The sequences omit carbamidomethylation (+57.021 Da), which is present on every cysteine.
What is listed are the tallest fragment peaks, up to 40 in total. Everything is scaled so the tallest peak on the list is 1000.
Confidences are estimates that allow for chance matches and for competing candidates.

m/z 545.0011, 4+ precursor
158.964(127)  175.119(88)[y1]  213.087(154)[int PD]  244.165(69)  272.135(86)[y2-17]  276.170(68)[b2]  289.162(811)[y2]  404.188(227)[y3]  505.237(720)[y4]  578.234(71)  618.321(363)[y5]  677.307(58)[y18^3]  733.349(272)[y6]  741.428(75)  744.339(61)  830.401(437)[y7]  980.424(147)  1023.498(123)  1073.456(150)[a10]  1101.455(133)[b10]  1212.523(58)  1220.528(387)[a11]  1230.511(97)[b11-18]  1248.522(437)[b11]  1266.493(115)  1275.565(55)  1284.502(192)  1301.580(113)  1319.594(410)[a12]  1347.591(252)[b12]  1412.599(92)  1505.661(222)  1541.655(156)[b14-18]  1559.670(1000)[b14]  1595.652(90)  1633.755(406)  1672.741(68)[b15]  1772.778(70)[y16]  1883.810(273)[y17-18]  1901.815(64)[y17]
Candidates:
1) FKETGDNTGIFVPDITDNR + a calcium ion in place of two protons (+37.947 Da) (site open)	90%
Measured neutral mass: 2175.975 Da

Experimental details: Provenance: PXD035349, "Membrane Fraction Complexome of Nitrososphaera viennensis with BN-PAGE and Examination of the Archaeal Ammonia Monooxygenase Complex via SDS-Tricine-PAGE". The sample originates from Nitrososphaera viennensis EN76. Sample conditions: strain: EN76; material: membrane fraction; medium: freshwater medium with ammonium chloride and pyruvate; setting: continuous bioreactor culture; extract: n-dodecyl-beta-D-maltoside solubilised membrane proteins, gel bands. Proteins were cut into peptides with trypsin. The mass spectrometer was Q Exactive HF. Fragment peaks have been charge-reduced to 1+ wherever their charge could be determined.